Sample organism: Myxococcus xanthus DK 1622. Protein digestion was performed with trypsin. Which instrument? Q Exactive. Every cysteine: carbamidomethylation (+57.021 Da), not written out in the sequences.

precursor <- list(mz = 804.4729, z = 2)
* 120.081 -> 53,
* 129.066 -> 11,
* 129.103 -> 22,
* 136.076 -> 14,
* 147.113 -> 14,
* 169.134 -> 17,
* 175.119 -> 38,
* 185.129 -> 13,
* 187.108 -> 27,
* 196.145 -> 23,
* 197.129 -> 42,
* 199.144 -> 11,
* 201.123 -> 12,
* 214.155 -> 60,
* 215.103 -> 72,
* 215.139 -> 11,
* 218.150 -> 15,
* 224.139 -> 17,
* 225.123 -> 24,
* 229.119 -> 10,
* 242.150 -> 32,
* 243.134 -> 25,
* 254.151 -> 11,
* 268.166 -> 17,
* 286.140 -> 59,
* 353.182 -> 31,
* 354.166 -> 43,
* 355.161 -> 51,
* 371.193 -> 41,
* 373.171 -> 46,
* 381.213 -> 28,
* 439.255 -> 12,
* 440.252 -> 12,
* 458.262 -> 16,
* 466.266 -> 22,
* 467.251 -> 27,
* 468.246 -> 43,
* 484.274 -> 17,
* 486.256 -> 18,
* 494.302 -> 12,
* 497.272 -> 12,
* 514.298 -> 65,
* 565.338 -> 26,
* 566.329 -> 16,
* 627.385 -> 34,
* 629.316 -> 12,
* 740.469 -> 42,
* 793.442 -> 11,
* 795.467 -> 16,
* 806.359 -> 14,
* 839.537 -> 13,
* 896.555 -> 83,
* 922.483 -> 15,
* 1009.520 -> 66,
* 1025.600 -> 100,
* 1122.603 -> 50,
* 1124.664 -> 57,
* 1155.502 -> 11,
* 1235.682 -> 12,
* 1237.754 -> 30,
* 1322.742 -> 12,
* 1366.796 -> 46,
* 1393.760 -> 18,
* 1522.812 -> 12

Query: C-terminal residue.
R (arginine).

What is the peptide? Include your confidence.
QIELVEGVLLPLER
Estimated probability: 99%
Alternative assignments: nothing close

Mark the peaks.
y1 at 175.12 | y4 at 514.30 | y5 at 627.39 | y6 at 740.47 | y7 at 839.54 | y8 at 896.56 | y9 at 1025.60 | y10 at 1124.66 | y11 at 1237.75 | y12 at 1366.80 | b2 at 242.15 | b3 at 371.19 | b4 at 484.27 | y4-NH3 at 497.27 | b2-H2O at 224.14 | b2-NH3 at 225.12 | b3-H2O at 353.18 | b3-NH3 at 354.17 | b4-H2O at 466.27 | b4-NH3 at 467.25 | b5-H2O at 565.34 | a2 at 214.16 | precursor-H2O 2+ at 795.47 | internal VE-CO at 201.12 | internal IE-CO at 215.14 | internal VE at 229.12 | internal IE at 243.13 | internal VEG at 286.14

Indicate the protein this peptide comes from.
DNA repair protein (MXAN_3572, Q1D6G1), residues 1806 to 1819.

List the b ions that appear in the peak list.
b2, b3 and b4.